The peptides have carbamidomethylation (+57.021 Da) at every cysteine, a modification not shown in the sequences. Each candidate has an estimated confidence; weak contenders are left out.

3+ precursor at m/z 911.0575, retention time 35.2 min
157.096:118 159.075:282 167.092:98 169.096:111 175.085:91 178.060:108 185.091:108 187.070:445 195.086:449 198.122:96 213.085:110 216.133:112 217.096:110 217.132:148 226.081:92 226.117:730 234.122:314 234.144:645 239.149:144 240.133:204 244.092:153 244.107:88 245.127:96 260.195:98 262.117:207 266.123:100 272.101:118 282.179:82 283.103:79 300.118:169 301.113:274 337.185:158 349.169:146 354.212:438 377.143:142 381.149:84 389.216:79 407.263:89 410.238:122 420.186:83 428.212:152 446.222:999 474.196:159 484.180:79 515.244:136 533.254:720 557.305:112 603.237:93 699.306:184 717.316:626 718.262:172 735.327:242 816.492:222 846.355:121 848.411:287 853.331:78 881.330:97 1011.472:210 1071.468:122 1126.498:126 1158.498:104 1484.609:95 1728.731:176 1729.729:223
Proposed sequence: GENFDSPQKPFGGDEDYIW(ox)SPDSK [0.90]
Modified residues: oxidation on W19; Monoisotopic mass: 2730.1722 Da; Precursor error: -7.9 ppm; Matched intensity: 71%; Backbone bonds with an ion: 12 of 23; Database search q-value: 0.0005; Taxon: Flavobacterium johnsoniae; Precursor neutral mass: 2730.151 Da
Fragment assignments:
157.096 118 internal-SP-CO
159.075 282 a2
167.092 98 unassigned
169.096 111 unassigned
175.085 91 unassigned
178.060 108 unassigned
185.091 108 internal-SP
187.070 445 b2
195.086 449 unassigned
198.122 96 internal-PQ-CO
213.085 110 internal-PD
216.133 112 y2-H2O
217.096 110 unassigned
217.132 148 internal-PF-CO
226.081 92 internal-EN-H2O
226.117 730 internal-PQ
234.122 314 internal-NF-CO
234.144 645 y2
239.149 144 unassigned
240.133 204 unassigned
244.092 153 internal-EN
244.107 88 unassigned
245.127 96 internal-PF
260.195 98 unassigned
262.117 207 internal-NF
266.123 100 unassigned
272.101 118 unassigned
282.179 82 unassigned
283.103 79 b3-H2O
300.118 169 internal-DSP
301.113 274 b3
337.185 158 unassigned
349.169 146 y3
354.212 438 internal-PQK
377.143 142 internal-NFD
381.149 84 unassigned
389.216 79 unassigned
407.263 89 unassigned
410.238 122 unassigned
420.186 83 unassigned
428.212 152 y4-H2O
446.222 999 y4
474.196 159 internal-PFGGD
484.180 79 unassigned
515.244 136 y5-H2O
533.254 720 y5
557.305 112 unassigned
603.237 93 internal-PFGGDE
699.306 184 unassigned
717.316 626 y6-H2O
718.262 172 unassigned
735.327 242 y6
816.492 222 unassigned
846.355 121 unassigned
848.411 287 y7
853.331 78 unassigned
881.330 97 unassigned
1011.472 210 y8
1071.468 122 unassigned
1126.498 126 y9
1158.498 104 unassigned
1484.609 95 y13
1728.731 176 y15
1729.729 223 y15 13C

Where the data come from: Biological source: Flavobacterium johnsoniae UW101. Conditions of this sample: strain: UW101; material: soluble fraction; extract: SDS-PAGE gel bands, trypsin digest. Proteins were digested with trypsin. The experiment used Orbitrap Fusion Lumos as its mass spectrometer.